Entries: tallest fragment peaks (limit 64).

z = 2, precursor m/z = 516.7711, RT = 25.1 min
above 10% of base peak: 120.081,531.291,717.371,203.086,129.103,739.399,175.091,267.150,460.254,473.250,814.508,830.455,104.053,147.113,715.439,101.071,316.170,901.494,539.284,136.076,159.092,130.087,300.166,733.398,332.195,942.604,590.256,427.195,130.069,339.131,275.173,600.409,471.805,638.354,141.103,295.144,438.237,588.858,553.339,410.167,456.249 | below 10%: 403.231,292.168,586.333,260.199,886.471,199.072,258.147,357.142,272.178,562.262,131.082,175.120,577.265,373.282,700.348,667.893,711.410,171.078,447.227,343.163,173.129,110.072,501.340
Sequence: MALWAGAGQK
Match probability: 0.99
Theoretical neutral mass: 1031.5222 Da; Matched intensity: 48%; Cleavages seen: 9 of 9; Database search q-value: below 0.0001
Ions assigned:
101.071	immonium Q
104.053	immonium M
129.103	y1-H2O
130.087	y1-NH3
147.113	y1
159.092	immonium W
175.091	a2
203.086	b2
258.147	y2-NH3
275.173	y2
316.170	b3
332.195	y3
403.231	y4
460.254	y5
531.291	y6
700.348	y7-NH3
717.371	y7
830.455	y8
901.494	y9
Likely interfering peptide: QSGTAYKVDVQLLK [z=3] - y2 260.199, y3 373.282, y4 501.340, y5 600.409, y6 715.439, y7 814.508, y8 942.604

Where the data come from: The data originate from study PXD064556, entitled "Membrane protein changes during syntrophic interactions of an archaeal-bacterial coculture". Organisms in this study: Nitratidesulfovibrio vulgaris str. Hildenborough and Methanococcus maripaludis S2. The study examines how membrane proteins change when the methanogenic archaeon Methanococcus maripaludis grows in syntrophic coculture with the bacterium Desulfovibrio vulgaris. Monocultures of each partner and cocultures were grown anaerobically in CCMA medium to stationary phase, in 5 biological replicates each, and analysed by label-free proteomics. enzyme=trypsin. Peptides were fragmented with HCD and the spectra were recorded on Orbitrap Exploris 480.